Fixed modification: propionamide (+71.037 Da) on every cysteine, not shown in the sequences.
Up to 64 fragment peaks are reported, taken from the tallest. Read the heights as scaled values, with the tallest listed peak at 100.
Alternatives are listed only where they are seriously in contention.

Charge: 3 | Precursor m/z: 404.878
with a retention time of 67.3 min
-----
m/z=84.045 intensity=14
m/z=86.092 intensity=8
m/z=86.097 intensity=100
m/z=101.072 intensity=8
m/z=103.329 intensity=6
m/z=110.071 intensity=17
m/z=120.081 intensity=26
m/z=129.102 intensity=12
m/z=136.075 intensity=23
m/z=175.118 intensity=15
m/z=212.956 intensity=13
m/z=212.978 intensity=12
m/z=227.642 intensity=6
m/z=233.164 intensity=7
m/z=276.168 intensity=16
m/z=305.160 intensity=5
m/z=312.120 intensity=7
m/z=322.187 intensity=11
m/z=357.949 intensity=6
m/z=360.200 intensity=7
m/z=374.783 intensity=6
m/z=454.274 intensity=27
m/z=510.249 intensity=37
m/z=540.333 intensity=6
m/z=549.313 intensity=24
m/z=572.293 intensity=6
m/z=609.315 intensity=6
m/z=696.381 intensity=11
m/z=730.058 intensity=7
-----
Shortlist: {"QYLQAVGMFR": "90%"}
Modifications: none
Elemental formula: C55H85N15O14S
Species: Bos taurus
Order not fixed by the main ion series: Q1-A5, G7-M8
Matched peaks:
- immonium Q-NH3, 84.045
- immonium L/I, 86.097
- a1, 101.072
- immonium F, 120.081
- immonium Y, 136.075
- y1, 175.118
- y5++, 305.160
- y2, 322.187
- y4, 510.249
- y5, 609.315

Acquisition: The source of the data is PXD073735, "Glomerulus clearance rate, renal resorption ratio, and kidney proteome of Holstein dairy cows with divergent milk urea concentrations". Sample: Bos taurus. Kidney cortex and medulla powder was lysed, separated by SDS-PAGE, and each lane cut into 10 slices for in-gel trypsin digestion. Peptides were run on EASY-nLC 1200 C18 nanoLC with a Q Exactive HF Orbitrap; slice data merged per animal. Sample details: strain: German Holstein; material: kidney cortex and medulla; medium: total mixed ration, 15% crude protein. The peptides result from digestion with trypsin. Acquisition was done on Q Exactive HF.